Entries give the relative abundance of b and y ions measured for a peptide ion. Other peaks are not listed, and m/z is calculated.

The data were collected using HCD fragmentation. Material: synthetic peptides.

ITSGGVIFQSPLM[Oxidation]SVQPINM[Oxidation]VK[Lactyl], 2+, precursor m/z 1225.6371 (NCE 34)
219.134[32] "y1"
302.171[62] "b3"
465.238[100] "y3"
515.282[72] "b6"

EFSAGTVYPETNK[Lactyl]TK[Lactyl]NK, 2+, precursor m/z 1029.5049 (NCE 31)
261.156[5] "y2"
277.118[3] "b2"
364.150[3] "b3"
435.187[1] "b4"
461.272[7] "y3"
492.209[4] "b5"
562.320[9] "y4"
593.257[6] "b6"
602.314[11] "y9^2"
683.846[2] "y10^2"
692.325[2] "b7"
762.436[8] "y5"
855.388[7] "b8"
876.479[1] "y6"
956.452[3] "b16^2"
977.526[10] "y7"
1106.569[3] "y8"
1182.531[1] "b11"
1203.622[100] "y9"
1366.685[39] "y10"
1465.753[3] "y11"
1566.801[1] "y12"
1623.822[6] "y13"
1694.859[1] "y14"

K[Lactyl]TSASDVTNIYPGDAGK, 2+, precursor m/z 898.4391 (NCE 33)
147.113[7] "y1"
204.134[4] "y2"
275.171[10] "y3"
302.171[20] "b2"
389.203[11] "b3"
390.198[6] "y4"
447.220[5] "y5"
460.240[2] "b4"
544.273[100] "y6"
545.275[24] "b10^2"
547.272[2] "b5"
662.299[2] "b6"
707.336[33] "y7"
761.368[3] "b7"
820.420[4] "y8"
934.463[5] "y9"
1035.510[7] "y10"
1089.542[4] "b10"
1134.579[5] "y11"
1249.606[5] "y12"
1336.638[7] "y13"
1407.675[3] "y14"
1494.707[7] "y15"

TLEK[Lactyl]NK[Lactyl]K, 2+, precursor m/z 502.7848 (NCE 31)
147.113[9] "y1"
215.139[42] "b2"
331.198[3] "y4^2"
344.182[2] "b3"
347.229[12] "y2"
395.719[5] "y5^2"
452.261[8] "y6^2"
461.272[20] "y3"
544.298[1] "b4"
658.341[1] "b5"
661.388[33] "y4"
790.430[100] "y5"
858.457[1] "b6"
903.515[7] "y6"

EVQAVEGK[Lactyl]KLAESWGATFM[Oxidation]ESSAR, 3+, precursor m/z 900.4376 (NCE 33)
175.119[32] "y1"
229.118[14] "b2"
246.156[9] "y2"
357.177[34] "b3"
420.220[17] "y4"
843.367[24] "y7"
944.414[47] "y8"
1015.451[100] "y9"

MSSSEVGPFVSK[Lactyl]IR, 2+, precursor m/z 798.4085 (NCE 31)
175.119[43] "y1"
219.080[9] "b2"
288.203[11] "y2"
306.112[6] "b3"
393.144[5] "b4"
459.774[3] "y7^2"
488.285[1] "y8^2"
488.319[5] "y3"
522.186[9] "b5"
537.819[1] "y9^2"
575.351[24] "y4"
621.255[3] "b6"
674.420[7] "y5"
678.276[2] "b7"
732.888[4] "y13^2"
821.488[3] "y6"
918.541[52] "y7"
975.562[100] "y8"
1074.631[29] "y9"
1203.673[13] "y10"
1290.705[4] "y11"
1308.614[1] "b12"
1377.737[5] "y12"
1464.769[1] "y13"